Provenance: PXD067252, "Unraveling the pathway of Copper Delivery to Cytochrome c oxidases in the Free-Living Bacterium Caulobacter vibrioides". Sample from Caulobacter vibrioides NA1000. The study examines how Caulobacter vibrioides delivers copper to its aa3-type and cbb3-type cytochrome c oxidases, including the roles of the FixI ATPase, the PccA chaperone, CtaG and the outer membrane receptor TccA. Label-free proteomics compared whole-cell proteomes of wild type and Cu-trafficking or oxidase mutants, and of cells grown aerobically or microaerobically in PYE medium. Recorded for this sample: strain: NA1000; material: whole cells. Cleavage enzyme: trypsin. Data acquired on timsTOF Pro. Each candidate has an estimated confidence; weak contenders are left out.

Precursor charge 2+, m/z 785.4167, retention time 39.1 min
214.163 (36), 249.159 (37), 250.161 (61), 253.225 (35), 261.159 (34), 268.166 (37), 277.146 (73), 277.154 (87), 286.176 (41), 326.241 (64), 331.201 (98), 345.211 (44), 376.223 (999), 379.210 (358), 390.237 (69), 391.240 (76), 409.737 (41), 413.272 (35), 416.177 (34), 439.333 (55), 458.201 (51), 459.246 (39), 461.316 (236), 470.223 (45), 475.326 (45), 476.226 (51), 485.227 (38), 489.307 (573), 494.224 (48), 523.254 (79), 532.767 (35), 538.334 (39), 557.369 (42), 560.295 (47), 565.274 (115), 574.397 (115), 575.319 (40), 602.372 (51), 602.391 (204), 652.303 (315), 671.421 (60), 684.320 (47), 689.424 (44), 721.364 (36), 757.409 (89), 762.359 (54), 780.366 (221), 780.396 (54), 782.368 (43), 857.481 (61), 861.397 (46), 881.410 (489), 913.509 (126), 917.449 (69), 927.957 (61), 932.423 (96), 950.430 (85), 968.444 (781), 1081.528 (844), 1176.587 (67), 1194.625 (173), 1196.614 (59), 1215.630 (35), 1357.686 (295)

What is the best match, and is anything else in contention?
VIYILSTQSADGFR, probability 99%

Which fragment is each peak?
| m/z | ion |
|---|---|
| 379.210 | y3 |
| 565.274 | y5 |
| 652.303 | y6 |
| 780.366 | y7 |
| 881.410 | y8 |
| 968.444 | y9 |
| 1081.528 | y10 |
| 1357.686 | y12 |
| 376.223 | b3 |
| 489.307 | b4 |
| 602.391 | b5 |
| 689.424 | b6 |
| 476.226 | y4-H2O |
| 762.359 | y7-H2O |
| 950.430 | y9-H2O |
| 461.316 | a4 |
| 574.397 | a5 |
| 249.159 | internal IY-CO |
| 277.154 | internal IY |
| 390.237 | internal IYI |

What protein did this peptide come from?
Stalk cross-band protein StpA (stpA, A0A0H3CCF8), residues 188 to 201.

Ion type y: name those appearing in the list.
y3, y5, y6, y7, y8, y9, y10 and y12.

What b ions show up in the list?
b3, b4, b5 and b6.